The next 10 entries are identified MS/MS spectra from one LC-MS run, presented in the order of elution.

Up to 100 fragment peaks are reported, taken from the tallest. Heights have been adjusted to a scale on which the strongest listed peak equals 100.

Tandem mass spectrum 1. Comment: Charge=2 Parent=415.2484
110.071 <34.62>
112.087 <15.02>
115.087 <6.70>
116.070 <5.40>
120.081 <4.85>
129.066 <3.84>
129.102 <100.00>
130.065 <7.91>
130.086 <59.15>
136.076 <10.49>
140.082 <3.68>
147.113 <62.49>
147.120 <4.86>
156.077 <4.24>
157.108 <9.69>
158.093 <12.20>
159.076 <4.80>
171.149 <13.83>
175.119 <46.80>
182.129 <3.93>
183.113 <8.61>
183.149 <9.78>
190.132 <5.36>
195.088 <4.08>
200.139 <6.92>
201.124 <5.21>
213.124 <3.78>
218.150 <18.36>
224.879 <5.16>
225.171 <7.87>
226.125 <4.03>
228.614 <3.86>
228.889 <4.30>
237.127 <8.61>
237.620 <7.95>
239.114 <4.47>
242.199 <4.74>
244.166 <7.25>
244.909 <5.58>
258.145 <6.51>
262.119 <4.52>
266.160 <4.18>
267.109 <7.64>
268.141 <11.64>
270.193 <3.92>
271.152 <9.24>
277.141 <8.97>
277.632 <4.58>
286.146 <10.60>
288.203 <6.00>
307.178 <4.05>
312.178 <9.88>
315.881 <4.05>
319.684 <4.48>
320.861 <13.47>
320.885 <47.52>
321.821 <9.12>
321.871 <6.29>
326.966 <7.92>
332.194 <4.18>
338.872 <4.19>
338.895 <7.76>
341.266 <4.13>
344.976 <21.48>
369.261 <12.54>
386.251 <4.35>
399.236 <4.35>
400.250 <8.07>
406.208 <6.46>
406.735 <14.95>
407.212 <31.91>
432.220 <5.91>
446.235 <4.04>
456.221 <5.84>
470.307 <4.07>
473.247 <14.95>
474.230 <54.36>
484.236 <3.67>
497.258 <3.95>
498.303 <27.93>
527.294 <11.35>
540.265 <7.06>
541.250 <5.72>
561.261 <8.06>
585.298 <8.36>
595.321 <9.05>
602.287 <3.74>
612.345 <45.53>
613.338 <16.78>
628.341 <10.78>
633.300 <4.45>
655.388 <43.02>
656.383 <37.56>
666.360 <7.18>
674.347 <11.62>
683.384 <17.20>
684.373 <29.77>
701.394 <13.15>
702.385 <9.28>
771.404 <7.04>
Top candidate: RIVENAK
Confidence: secure, 99%
Explained peaks: 112.087 imm R-NH3; 129.102 y1-H2O; 130.086 y1-NH3; 147.113 y1; 200.139 y2-H2O; 201.124 y2-NH3; 218.150 y2; 242.199 a2; 270.193 b2; 332.194 y3; 341.266 a3; 369.261 b3; 406.735 precursor-NH3 2+; 470.307 a4; 498.303 b4; 595.321 b5-NH3; 612.345 b5; 655.388 a6; 666.360 b6-NH3; 683.384 b6

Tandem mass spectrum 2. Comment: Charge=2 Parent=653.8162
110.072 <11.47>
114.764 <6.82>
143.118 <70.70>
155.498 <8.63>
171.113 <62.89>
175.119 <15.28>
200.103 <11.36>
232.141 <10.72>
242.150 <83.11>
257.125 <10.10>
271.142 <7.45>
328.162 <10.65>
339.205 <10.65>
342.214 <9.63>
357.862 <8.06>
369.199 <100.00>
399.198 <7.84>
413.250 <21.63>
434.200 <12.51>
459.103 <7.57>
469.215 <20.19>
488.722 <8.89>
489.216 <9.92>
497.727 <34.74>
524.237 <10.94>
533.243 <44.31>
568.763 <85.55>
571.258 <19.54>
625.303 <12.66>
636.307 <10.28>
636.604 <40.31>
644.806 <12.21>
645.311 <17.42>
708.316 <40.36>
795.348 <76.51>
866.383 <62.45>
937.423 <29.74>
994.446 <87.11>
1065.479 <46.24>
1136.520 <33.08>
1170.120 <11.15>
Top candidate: GIAAGAASHSDHGR
Confidence: secure, 99%
Explained peaks: 110.072 imm H; 143.118 a2; 171.113 b2; 175.119 y1; 200.103 AAG internal; 232.141 y2; 242.150 b3; 271.142 AAGA internal; 369.199 y3; 469.215 y9 2+; 488.722 y10-H2O 2+; 489.216 y10-NH3 2+; 497.727 y10 2+; 524.237 y11-H2O 2+; 533.243 y11 2+; 568.763 y12 2+; 571.258 y5; 625.303 y13 2+; 644.806 precursor-H2O 2+; 645.311 precursor-H2O 2+ 13C; 708.316 y6; 795.348 y7; 866.383 y8; 937.423 y9; 994.446 y10; 1065.479 y11; 1136.520 y12

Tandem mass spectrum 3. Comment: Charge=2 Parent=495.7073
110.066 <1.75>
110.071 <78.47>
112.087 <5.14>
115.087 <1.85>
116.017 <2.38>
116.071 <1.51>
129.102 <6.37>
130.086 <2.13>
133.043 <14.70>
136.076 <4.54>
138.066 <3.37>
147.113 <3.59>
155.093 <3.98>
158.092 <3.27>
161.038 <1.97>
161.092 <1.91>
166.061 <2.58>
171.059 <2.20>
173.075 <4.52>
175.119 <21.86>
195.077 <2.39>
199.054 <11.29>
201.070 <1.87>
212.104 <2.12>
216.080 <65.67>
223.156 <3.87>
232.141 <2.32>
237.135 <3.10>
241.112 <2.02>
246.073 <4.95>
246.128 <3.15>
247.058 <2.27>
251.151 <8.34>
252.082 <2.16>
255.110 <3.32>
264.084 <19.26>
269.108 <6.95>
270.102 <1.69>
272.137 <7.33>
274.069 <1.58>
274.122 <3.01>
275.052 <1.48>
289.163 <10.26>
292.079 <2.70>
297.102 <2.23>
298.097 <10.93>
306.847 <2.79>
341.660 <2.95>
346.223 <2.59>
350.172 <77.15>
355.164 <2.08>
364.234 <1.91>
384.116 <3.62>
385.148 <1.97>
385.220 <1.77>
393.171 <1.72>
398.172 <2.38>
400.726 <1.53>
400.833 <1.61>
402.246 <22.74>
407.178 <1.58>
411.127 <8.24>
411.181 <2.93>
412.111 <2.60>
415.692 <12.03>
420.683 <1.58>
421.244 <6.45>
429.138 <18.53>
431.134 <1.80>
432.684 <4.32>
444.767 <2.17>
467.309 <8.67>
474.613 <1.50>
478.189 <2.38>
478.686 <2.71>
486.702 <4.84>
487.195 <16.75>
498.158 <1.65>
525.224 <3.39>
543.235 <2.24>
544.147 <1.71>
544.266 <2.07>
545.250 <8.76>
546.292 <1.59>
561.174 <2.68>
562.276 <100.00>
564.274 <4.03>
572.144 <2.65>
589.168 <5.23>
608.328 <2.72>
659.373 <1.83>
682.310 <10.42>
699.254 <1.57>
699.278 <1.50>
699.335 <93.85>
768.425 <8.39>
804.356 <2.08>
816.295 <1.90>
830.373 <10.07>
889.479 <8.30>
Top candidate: C[+57.0215]MHC[+57.0215]INR
Confidence: secure, 99%
Explained peaks: 110.071 imm H; 112.087 imm R-NH3; 133.043 a1; 158.092 y1-NH3; 175.119 y1; 241.112 MH-CO internal; 246.128 C[+57.0215]I-CO internal; 264.084 a2; 269.108 MH internal; 270.102 HC[+57.0215]-CO internal; 272.137 y2-NH3; 274.069 b2-H2O; 274.122 C[+57.0215]I internal; 289.163 y2; 292.079 b2; 298.097 HC[+57.0215] internal; 341.660 y5-NH3 2+; 350.172 y5 2+; 385.220 y3-NH3; 402.246 y3; 407.178 y6-NH3 2+; 411.127 b3-H2O; 411.181 HC[+57.0215]I internal; 415.692 y6 2+; 429.138 b3; 486.702 precursor-H2O 2+; 487.195 precursor-NH3 2+; 525.224 HC[+57.0215]IN internal; 544.266 y4-H2O; 545.250 y4-NH3; 561.174 a4; 562.276 y4; 589.168 b4; 682.310 y5-NH3; 699.335 y5; 816.295 b6; 830.373 y6

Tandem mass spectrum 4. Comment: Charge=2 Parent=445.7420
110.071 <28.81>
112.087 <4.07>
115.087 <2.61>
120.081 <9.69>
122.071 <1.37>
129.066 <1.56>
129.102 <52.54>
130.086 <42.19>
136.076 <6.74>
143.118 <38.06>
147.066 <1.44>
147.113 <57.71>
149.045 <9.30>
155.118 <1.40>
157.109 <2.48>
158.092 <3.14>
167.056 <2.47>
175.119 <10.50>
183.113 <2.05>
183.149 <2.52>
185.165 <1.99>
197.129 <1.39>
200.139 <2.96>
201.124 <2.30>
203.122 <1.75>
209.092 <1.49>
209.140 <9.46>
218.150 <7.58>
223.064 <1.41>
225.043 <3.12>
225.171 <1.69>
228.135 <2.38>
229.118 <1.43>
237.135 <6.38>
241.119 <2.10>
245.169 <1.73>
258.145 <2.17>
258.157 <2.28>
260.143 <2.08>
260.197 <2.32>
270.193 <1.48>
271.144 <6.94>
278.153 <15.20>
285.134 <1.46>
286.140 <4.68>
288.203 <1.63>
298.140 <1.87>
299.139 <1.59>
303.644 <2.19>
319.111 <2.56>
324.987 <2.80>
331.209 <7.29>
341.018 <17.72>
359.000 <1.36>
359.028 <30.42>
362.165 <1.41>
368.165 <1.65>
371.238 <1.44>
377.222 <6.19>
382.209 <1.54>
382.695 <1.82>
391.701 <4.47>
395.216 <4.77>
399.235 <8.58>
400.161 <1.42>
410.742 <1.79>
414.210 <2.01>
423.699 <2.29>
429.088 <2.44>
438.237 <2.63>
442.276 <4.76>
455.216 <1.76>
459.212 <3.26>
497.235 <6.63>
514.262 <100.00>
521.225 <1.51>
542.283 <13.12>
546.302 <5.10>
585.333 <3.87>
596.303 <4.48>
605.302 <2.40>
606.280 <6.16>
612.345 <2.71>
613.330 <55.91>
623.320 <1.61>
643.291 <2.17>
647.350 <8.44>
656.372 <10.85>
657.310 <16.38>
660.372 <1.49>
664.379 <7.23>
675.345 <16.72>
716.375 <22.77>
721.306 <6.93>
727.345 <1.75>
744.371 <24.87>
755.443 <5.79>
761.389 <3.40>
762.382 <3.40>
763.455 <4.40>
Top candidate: RLEDVMK
Confidence: secure, 98%
Explained peaks: 112.087 imm R-NH3; 129.102 y1-H2O; 130.086 y1-NH3; 147.113 y1; 260.143 y2-H2O; 270.193 b2; 278.153 y2; 371.238 a3; 377.222 y3; 382.209 b3-NH3; 399.235 b3; 497.235 b4-NH3; 514.262 b4; 585.333 a5; 596.303 b5-NH3; 613.330 b5; 716.375 a6; 727.345 b6-NH3; 744.371 b6

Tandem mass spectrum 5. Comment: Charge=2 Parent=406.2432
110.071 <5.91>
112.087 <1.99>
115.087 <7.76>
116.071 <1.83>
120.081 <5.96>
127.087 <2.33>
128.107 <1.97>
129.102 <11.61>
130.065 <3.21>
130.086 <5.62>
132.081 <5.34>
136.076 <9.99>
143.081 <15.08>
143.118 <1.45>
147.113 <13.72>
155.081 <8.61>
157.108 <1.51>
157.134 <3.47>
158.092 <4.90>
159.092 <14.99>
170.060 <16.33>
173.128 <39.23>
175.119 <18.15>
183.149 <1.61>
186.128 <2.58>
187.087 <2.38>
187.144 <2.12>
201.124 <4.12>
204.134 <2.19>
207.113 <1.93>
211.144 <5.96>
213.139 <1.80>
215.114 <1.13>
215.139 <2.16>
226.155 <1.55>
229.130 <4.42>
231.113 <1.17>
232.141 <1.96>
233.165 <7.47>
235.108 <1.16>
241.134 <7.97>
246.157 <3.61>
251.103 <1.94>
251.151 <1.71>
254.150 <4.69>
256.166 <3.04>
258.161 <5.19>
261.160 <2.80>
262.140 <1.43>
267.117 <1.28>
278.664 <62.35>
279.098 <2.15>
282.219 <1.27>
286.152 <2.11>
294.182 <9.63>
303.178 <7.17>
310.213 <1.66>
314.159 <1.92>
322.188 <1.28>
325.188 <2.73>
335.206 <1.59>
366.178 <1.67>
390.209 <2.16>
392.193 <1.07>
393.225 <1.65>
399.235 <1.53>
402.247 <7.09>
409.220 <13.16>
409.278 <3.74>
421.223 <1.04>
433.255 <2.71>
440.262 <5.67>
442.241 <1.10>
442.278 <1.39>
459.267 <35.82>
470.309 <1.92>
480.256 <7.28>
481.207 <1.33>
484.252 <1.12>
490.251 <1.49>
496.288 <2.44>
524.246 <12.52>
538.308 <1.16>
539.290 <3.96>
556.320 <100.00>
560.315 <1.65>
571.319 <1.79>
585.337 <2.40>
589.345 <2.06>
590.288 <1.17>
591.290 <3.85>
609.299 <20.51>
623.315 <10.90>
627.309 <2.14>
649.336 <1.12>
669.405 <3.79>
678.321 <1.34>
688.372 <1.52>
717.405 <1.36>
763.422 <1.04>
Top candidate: AALPGVAGR
Confidence: secure, 99%
Explained peaks: 112.087 imm R-NH3; 115.087 a2; 127.087 PG-CO internal; 143.081 b2; 155.081 PG internal; 157.108 y1-H2O; 158.092 y1-NH3; 175.119 y1; 183.149 LP-CO internal; 211.144 LP internal; 215.114 y2-NH3; 232.141 y2; 254.150 PGV internal; 256.166 b3; 278.664 y6 2+; 286.152 y3-NH3; 303.178 y3; 325.188 PGVA internal; 335.206 y7 2+; 402.247 y4; 442.241 y5-NH3; 459.267 y5; 539.290 y6-NH3; 556.320 y6; 669.405 y7
Probable second peptide in the scan: RYIVGAGINTR (3+, m/z 407.24): 390.209 y3; 433.255 b3; 560.315 y5; 589.345 b5; 688.372 y7; 717.405 b7

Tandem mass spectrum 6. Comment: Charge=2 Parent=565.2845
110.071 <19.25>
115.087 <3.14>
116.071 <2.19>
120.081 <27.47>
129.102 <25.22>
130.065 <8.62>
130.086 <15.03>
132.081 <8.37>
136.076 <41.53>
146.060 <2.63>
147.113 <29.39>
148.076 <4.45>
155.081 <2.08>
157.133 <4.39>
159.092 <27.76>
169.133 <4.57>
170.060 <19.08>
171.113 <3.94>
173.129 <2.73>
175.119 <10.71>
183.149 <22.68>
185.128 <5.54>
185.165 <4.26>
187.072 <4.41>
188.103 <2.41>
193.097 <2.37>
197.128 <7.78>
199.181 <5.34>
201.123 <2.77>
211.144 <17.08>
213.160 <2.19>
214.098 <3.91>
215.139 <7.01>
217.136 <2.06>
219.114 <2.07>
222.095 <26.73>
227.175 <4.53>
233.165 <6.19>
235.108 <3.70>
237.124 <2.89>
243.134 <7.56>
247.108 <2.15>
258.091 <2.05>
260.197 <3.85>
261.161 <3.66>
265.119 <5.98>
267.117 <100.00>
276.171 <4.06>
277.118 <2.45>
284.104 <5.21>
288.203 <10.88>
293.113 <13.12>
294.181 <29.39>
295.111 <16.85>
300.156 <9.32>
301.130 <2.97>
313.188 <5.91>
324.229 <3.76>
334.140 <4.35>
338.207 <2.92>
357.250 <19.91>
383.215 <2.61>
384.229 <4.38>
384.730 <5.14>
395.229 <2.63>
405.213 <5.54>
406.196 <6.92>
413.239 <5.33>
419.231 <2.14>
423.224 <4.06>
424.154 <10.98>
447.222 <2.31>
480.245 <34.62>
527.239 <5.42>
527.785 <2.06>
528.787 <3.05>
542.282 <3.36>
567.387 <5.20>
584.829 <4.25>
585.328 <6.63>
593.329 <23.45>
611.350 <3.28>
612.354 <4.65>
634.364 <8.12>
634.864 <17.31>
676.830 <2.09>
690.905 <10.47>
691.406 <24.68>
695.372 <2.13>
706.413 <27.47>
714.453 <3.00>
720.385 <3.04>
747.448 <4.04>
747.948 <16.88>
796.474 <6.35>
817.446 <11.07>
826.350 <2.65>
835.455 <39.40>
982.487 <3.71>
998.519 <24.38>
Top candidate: MYELLGEFK
Confidence: secure, 99%
Explained peaks: 120.081 imm F; 129.102 y1-H2O; 130.086 y1-NH3; 136.076 imm Y; 147.113 y1; 171.113 LG internal; 187.072 GE internal; 199.181 LL-CO internal; 215.139 EL-CO internal; 227.175 LL internal; 243.134 EL internal; 265.119 YE-CO internal; 267.117 a2; 276.171 y2-H2O; 277.118 EF internal; 293.113 YE internal; 294.181 y2; 295.111 b2; 300.156 LGE internal; 334.140 GEF internal; 405.213 y3-H2O; 406.196 y3-NH3; 413.239 ELLG internal; 423.224 y3; 424.154 b3; 447.222 LGEF internal; 480.245 y4; 593.329 y5; 706.413 y6; 817.446 y7-H2O; 835.455 y7; 998.519 y8
Probable second peptide in the scan: IAQEVPGVLPC[+57.0215]IDFSHLHAR (4+, m/z 565.55): 175.119 y1; 185.128 b2; 313.188 b3; 383.215 y3; 695.372 b7; 720.385 y6; 982.487 y8

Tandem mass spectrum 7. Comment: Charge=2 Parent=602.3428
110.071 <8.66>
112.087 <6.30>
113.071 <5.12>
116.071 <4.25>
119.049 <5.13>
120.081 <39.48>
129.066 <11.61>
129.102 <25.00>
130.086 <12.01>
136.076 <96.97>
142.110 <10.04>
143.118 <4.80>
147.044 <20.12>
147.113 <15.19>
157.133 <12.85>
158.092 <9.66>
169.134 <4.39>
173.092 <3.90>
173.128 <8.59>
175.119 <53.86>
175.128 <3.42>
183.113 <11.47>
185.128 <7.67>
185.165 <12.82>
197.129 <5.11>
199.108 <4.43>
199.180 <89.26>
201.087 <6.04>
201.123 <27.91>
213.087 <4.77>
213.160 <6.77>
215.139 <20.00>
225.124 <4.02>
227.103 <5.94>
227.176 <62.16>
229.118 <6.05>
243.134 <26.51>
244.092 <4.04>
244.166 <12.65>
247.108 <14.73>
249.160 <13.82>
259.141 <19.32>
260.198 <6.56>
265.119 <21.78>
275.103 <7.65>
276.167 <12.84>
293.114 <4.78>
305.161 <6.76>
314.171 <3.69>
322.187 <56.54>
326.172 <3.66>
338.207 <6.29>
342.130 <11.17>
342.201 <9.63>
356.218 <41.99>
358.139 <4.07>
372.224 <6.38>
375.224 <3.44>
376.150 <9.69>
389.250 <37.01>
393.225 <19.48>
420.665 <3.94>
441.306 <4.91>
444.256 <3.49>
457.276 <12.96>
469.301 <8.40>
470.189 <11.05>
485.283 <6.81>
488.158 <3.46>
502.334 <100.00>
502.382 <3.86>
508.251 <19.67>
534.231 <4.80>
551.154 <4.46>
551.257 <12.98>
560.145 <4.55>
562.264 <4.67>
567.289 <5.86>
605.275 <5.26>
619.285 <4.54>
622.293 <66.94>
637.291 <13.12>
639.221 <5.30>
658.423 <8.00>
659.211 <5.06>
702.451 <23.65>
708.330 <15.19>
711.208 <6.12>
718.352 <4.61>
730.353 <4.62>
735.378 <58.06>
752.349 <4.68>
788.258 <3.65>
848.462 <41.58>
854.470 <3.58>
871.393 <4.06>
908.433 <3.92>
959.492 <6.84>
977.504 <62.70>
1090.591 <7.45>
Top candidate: LLELIANDFR
Confidence: secure, 99%
Explained peaks: 112.087 imm R-NH3; 120.081 imm F; 158.092 y1-NH3; 175.119 y1; 199.180 a2; 215.139 LE-CO internal; 225.124 LE-H2O internal; 227.176 b2; 243.134 LE internal; 305.161 y2-NH3; 322.187 y2; 338.207 b3-H2O; 356.218 b3; 441.306 a4; 469.301 b4; 534.231 y4-NH3; 551.257 y4; 622.293 y5; 718.352 y6-NH3; 735.378 y6; 848.462 y7; 959.492 y8-H2O; 977.504 y8; 1090.591 y9
Probable second peptide in the scan: ALLGVFDDIDK (2+, m/z 603.33): 147.113 y1; 185.128 b2; 375.224 y3; 605.275 y5; 752.349 y6; 908.433 y8

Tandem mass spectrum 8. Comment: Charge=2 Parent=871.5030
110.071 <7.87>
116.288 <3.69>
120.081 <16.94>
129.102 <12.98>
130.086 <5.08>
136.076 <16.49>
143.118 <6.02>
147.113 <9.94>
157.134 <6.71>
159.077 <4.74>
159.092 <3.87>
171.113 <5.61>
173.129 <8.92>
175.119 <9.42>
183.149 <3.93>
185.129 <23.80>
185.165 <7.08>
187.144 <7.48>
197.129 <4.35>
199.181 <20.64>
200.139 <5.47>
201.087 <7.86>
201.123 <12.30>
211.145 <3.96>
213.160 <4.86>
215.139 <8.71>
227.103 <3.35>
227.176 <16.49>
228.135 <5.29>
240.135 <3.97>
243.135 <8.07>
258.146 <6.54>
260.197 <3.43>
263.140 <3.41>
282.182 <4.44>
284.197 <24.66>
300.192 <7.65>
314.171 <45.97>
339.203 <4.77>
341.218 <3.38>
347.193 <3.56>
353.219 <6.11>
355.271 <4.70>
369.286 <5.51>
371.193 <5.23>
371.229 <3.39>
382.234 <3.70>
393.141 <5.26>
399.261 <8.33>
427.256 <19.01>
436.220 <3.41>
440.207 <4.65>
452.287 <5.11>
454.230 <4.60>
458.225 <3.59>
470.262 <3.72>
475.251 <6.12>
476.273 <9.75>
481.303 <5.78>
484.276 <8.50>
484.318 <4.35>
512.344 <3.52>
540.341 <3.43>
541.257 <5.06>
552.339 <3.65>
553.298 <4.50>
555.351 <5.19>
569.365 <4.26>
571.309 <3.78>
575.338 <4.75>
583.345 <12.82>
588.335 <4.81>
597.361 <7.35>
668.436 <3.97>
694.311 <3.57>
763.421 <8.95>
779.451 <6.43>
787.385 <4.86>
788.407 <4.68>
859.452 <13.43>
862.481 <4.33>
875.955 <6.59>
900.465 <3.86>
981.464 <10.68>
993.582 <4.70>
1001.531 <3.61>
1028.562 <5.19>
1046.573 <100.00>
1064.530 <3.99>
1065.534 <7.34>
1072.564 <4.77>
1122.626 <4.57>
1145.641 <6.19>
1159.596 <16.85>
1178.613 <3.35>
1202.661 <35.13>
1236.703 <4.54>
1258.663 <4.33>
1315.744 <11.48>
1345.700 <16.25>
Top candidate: LAELLGVPSVSTVSELK
Confidence: secure, 99%
Explained peaks: 129.102 y1-H2O; 130.086 y1-NH3; 147.113 y1; 157.134 a2; 185.129 b2; 260.197 y2; 314.171 b3; 371.193 PSVS internal; 371.229 y3-H2O; 399.261 a4; 427.256 b4; 476.273 y4; 512.344 a5; 540.341 b5; 569.365 a6; 571.309 PSVSTV internal; 575.338 y5; 597.361 b6; 763.421 y7; 862.481 y8; 1028.562 y10-H2O; 1046.573 y10; 1145.641 y11; 1202.661 y12; 1315.744 y13
Probable second peptide in the scan: IIGISVSNVAEAIQAEK (2+, m/z 871.49): 227.176 b2; 284.197 b3; 347.193 y3; 475.251 y4; 588.335 y5; 859.452 y8; 1072.564 y10; 1159.596 y11; 1258.663 y12; 1345.700 y13

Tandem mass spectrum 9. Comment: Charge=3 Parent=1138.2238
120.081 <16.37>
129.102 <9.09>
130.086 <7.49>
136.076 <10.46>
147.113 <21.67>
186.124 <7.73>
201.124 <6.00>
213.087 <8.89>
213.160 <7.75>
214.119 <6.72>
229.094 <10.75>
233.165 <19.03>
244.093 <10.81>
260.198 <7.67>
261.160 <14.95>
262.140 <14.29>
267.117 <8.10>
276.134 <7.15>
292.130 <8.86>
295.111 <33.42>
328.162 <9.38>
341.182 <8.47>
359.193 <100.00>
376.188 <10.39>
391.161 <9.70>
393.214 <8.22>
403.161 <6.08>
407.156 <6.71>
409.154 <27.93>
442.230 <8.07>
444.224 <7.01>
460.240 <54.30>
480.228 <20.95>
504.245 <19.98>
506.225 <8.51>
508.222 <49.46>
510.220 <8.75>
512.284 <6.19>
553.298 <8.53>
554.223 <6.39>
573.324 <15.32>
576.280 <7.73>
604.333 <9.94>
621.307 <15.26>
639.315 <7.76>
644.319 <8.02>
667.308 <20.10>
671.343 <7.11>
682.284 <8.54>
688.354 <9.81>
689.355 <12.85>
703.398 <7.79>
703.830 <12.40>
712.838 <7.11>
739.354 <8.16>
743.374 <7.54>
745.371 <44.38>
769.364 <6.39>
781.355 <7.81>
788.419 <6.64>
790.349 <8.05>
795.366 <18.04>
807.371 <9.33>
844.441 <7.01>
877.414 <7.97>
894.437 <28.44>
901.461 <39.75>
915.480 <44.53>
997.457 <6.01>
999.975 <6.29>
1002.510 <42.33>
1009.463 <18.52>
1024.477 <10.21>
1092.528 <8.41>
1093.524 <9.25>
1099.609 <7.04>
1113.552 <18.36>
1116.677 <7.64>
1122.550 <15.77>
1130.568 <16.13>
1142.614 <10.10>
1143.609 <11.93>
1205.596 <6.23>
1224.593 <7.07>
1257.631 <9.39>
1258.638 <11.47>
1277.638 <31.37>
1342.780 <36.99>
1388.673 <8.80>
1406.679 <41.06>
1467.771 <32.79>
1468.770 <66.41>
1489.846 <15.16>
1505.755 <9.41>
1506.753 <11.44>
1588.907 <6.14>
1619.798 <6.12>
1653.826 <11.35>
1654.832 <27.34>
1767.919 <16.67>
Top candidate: IFDQYQVDITNSALANNVEFQTGVGDITPDK
Confidence: secure, 99%
Explained peaks: 120.081 imm F; 129.102 y1-H2O; 130.086 y1-NH3; 136.076 imm Y; 147.113 y1; 186.124 NV-CO internal; 213.087 PD internal; 214.119 NV internal; 229.094 NN internal; 233.165 a2; 244.093 DQ internal; 261.160 b2; 262.140 y2; 276.134 FQ internal; 292.130 QY internal; 328.162 NNV internal; 341.182 y3-H2O; 359.193 y3; 376.188 b3; 391.161 FDQ internal; 407.156 DQY internal; 442.230 y4-H2O; 460.240 y4; 504.245 b4; 506.225 YQVD internal; 554.223 FDQY internal; 573.324 y5; 639.315 a5; 667.308 b5; 688.354 y6; 745.371 y7; 795.366 b6; 844.441 y8; 877.414 b7-NH3; 894.437 b7; 901.461 y9; 1002.510 y10; 1009.463 b8; 1113.552 y11-NH3; 1122.550 b9; 1130.568 y11; 1277.638 y12; 1388.673 y13-H2O; 1406.679 y13; 1505.755 y14; 1506.753 y14 13C; 1619.798 y15
Probable second peptide in the scan: M[+15.9949]FNVLGEPIDNLPDVNTELK (2+, m/z 1137.57): 260.198 y2; 295.111 b2; 409.154 b3; 508.222 b4; 604.333 y5; 621.307 b5; 703.398 y6; 807.371 b7; 915.480 y8; 1257.631 y11; 1467.771 y13; 1653.826 y15

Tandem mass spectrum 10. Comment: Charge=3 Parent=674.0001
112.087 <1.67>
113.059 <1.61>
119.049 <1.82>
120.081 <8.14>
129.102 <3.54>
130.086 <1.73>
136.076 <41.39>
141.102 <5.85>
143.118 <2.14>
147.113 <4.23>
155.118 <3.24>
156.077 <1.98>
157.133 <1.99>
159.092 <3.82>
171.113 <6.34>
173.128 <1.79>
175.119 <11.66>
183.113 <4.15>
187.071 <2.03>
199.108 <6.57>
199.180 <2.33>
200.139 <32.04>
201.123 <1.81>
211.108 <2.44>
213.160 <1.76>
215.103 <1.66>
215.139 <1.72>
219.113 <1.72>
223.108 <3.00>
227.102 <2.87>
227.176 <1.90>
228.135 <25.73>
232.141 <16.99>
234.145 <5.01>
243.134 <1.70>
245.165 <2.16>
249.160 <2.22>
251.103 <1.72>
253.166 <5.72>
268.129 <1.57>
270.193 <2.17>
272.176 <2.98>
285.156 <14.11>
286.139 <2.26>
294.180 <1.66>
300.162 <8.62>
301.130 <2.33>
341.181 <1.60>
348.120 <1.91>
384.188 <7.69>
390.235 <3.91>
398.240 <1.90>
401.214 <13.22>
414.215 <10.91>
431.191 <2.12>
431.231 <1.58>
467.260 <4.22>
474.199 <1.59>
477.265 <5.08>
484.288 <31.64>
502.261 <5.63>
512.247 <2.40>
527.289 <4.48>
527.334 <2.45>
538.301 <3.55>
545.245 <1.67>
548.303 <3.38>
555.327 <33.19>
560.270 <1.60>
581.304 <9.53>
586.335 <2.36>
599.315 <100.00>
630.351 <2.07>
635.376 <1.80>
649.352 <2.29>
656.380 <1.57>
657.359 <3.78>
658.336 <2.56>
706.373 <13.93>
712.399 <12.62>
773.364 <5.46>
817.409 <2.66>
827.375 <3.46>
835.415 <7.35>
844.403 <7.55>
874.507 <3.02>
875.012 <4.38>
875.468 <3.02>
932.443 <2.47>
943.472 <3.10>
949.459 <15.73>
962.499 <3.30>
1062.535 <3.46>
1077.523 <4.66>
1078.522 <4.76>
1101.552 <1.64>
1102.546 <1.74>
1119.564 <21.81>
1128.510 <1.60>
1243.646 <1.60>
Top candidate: IWNLMDAVDSYIPTPER
Confidence: probable, 95%
Alternative assignments: INWLMDAVDSYIPTPER (outside chance, 5%)
The peaks leave doubt about the order of one residue pair.
Explained peaks (top candidate): 112.087 imm R-NH3; 136.076 imm Y; 143.118 AV-CO internal; 159.092 imm W; 171.113 AV internal; 175.119 y1; 187.071 DA internal; 199.108 PT internal; 200.139 NL-CO internal; 215.103 VD internal; 223.108 SY-CO internal; 227.102 PE internal; 228.135 NL internal; 251.103 SY internal; 272.176 a2; 286.139 DAV internal; 300.162 y5 2+; 301.130 WN internal; 384.188 y3-NH3; 401.214 y3; 414.215 b3; 474.199 NLMD internal; 502.261 y4; 581.304 y5-H2O; 599.315 y5; 658.336 b5; 712.399 y6; 773.364 b6; 827.375 b7-NH3; 844.403 b7; 875.468 y7; 943.472 b8; 962.499 y8; 1077.523 y9; 1078.522 y9 13C; 1128.510 b10-NH3

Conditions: Digestion enzyme: trypsin. These are HCD spectra acquired on Orbitrap Exploris 480.